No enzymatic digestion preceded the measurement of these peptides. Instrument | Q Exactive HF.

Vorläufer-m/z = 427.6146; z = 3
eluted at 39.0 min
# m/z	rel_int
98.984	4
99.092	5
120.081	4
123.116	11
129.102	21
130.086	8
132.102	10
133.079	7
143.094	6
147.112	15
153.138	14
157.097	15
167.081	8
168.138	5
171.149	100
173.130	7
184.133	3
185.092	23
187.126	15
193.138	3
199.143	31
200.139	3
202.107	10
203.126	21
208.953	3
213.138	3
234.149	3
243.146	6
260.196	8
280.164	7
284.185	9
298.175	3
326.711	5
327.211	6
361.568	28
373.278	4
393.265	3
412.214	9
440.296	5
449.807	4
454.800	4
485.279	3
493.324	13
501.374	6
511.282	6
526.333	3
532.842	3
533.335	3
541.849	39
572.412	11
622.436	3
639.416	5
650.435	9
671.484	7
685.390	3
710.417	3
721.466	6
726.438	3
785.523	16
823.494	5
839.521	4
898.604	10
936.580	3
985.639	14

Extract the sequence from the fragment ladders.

The uncharged mass of the precursor at m/z 427.6146 (3+) is 1279.822 Da.

From a start of water plus a proton (19.018), the y ions read from the C-terminal end:
y1 147.112: +128.094 = K
y2 260.196: +113.084 = L/I
y3 373.278: +113.082 = L/I
y4 501.374: +128.096 = K
y5 572.412: +71.038 = A
y6 671.484: +99.072 = V
y7 785.523: +114.039 = N
y8 898.604: +113.081 = L/I
y9 985.639: +87.035 = S
Final y -> MH+: 295.19 = unidentified residues

Partial sequence: [295.19 Da]SLNVAKLLK. I and L are not distinguished.

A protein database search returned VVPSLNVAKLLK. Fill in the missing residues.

- VVP: calculated 295.190, observed 295.19
The whole peptide comes to 1279.823 Da, against 1279.822 measured.

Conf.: firm
Identified fragments:
m/z 147.11: y1
m/z 260.20: y2
m/z 373.28: y3
m/z 501.37: y4
m/z 572.41: y5
m/z 671.48: y6
m/z 785.52: y7
m/z 393.27: y7++
m/z 898.60: y8
m/z 449.81: y8++
m/z 985.64: y9
m/z 493.32: y9++
m/z 541.85: y10++
m/z 361.57: y10+++
m/z 199.14: b2
m/z 129.10: y1-H2O
m/z 130.09: y1-NH3
m/z 532.84: y10-H2O++
m/z 533.34: y10-NH3++
m/z 171.15: a2
m/z 157.10: int(PS-CO)
m/z 167.08: int(PS-H2O)
m/z 185.09: int(PS)
m/z 200.14: int(AK)
m/z 280.16: int(PSL-H2O)
m/z 298.18: int(PSL)